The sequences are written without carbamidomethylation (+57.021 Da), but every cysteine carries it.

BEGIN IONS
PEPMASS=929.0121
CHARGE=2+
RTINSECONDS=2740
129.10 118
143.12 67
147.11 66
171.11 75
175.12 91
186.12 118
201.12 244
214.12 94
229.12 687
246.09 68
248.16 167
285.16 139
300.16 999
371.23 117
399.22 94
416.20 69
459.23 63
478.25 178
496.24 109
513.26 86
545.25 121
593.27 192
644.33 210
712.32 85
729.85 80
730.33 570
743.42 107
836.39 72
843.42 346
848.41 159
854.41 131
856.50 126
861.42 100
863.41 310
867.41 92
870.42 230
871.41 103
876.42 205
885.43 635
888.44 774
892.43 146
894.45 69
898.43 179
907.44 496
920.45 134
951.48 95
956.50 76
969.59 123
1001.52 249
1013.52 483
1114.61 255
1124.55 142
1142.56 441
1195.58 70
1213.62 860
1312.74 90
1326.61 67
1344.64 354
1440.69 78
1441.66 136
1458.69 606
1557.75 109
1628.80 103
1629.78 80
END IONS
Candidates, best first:
  GKLDMVVLLPSGSADNLK: 0.90
Modifications: none
Formula: C81H141N21O26S
Precursor mass error: +1.0 ppm
Matched intensity: 16%
Cleavages seen: 6 of 17
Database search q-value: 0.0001
From protein: Serpin family B member 12 (SERPINB12, E1BDF5)
Protein's organism: Bos taurus
Precursor neutral mass: 1856.010 Da
Order taken from the database: G1-K2, L3-M5, P10-L17
Peaks accounted for:
129.10: y1-H2O
147.11: y1
186.12: b2
743.42: b7
856.50: b8
871.41: y9-NH3
888.44: y9
969.59: b9
1001.52: y10
1114.61: y11
1312.74: y13

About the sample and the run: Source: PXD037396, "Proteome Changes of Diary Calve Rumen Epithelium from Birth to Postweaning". Sampled organism(s): Bos taurus. The sample: strain: Holstein; material: rumen epithelium. Cleavage enzyme: trypsin. These are HCD spectra acquired on Q Exactive HF.